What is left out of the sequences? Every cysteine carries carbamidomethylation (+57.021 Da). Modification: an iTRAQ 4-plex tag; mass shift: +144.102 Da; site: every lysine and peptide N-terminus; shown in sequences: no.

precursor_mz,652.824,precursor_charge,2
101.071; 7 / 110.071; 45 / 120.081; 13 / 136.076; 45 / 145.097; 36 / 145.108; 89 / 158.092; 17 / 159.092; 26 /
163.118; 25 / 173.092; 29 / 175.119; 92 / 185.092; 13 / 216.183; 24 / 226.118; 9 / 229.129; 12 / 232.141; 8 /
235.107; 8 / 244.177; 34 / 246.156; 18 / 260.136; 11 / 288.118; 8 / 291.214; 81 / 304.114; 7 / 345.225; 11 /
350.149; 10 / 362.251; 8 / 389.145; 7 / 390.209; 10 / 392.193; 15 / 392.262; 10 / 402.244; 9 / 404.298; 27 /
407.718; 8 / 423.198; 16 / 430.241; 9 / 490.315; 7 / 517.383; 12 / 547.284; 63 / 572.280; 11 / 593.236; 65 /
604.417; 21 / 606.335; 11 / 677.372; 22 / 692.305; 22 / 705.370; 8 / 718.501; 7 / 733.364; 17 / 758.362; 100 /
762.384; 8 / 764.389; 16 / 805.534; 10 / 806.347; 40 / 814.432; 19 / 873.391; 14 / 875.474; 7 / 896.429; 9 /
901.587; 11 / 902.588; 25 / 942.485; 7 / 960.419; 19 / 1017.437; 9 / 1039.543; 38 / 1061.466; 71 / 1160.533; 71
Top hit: VTSDWYYAR
Match confidence: near certain, 99%
Elemental formula: C58[13C]3H85N14[15N]O17; Calculated monoisotopic mass: 1303.6319 Da; Cleavages seen: 8 of 8; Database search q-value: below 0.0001; Order not shown by the fragments: none
Identified fragments:
101.071; 7 ? / 110.071; 45 ? / 120.081; 13 ? / 136.076; 45 imm Y / 145.097; 36 ? / 145.108; 89 intact tag / 158.092; 17 y1-NH3 / 159.092; 26 imm W /
163.118; 25 ? / 173.092; 29 ? / 175.119; 92 y1 / 185.092; 13 ? / 216.183; 24 a1 / 226.118; 9 ? / 229.129; 12 y2-NH3 / 232.141; 8 ? /
235.107; 8 ? / 244.177; 34 b1 / 246.156; 18 y2 / 260.136; 11 ? / 288.118; 8 ? / 291.214; 81 ? / 304.114; 7 int TSD / 345.225; 11 b2 /
350.149; 10 ? / 362.251; 8 ? / 389.145; 7 int SDW / 390.209; 10 ? / 392.193; 15 y3-NH3 / 392.262; 10 ? / 402.244; 9 ? / 404.298; 27 ? /
407.718; 8 ? / 423.198; 16 ? / 430.241; 9 ? / 490.315; 7 ? / 517.383; 12 ? / 547.284; 63 b4 / 572.280; 11 y4 / 593.236; 65 ? /
604.417; 21 ? / 606.335; 11 ? / 677.372; 22 ? / 692.305; 22 ? / 705.370; 8 a5 / 718.501; 7 ? / 733.364; 17 b5 / 758.362; 100 y5 /
762.384; 8 ? / 764.389; 16 ? / 805.534; 10 ? / 806.347; 40 ? / 814.432; 19 ? / 873.391; 14 y6 / 875.474; 7 ? / 896.429; 9 b6 /
901.587; 11 ? / 902.588; 25 ? / 942.485; 7 ? / 960.419; 19 y7 / 1017.437; 9 ? / 1039.543; 38 ? / 1061.466; 71 y8 / 1160.533; 71 ?

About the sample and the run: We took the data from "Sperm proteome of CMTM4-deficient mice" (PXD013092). Sample species: Mus musculus. Conditions of this sample: material: sperm; itraq mix: Cmtm4 knockout and wild type. The peptides come from proteins digested with trypsin. The data come from Q Exactive.